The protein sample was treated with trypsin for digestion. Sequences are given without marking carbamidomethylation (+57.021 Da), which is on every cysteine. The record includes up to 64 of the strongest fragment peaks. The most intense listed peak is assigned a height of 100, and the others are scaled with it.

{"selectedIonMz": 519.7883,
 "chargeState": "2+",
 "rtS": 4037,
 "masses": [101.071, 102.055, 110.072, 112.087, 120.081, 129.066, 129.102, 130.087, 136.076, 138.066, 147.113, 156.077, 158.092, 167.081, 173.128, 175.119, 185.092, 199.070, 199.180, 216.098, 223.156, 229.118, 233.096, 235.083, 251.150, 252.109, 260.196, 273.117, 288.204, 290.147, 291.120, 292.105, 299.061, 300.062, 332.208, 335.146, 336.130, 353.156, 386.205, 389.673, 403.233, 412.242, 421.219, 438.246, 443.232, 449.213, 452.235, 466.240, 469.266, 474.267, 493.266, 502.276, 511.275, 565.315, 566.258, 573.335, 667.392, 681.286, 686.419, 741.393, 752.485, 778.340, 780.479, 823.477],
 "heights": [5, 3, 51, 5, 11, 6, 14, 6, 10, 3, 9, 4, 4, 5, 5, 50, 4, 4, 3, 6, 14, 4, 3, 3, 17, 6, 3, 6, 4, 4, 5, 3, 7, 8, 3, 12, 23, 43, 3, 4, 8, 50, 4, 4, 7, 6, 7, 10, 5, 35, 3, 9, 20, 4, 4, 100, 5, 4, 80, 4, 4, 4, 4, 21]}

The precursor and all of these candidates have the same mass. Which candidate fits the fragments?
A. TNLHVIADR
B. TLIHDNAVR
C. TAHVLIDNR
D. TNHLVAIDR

D = TNHLVAIDR.

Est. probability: 99%
Interpreted peaks:
- 110.072: Imm-H
- 112.087: Imm-R-17
- 158.092: y1-17
- 175.119: y1
- 199.070: b2-17
- 216.098: b2
- 223.156: internal HL-28
- 229.118: internal ID
- 251.150: internal HL
- 252.109: internal NH
- 273.117: y2-17
- 290.147: y2
- 335.146: b3-18
- 336.130: b3-17
- 353.156: b3
- 386.205: y3-17
- 403.233: y3
- 412.242: y7^2
- 438.246: a4
- 449.213: b4-17
- 466.240: b4
- 469.266: y8^2
- 474.267: y4
- 511.275: prec-17^2
- 573.335: y5
- 686.419: y6
- 823.477: y7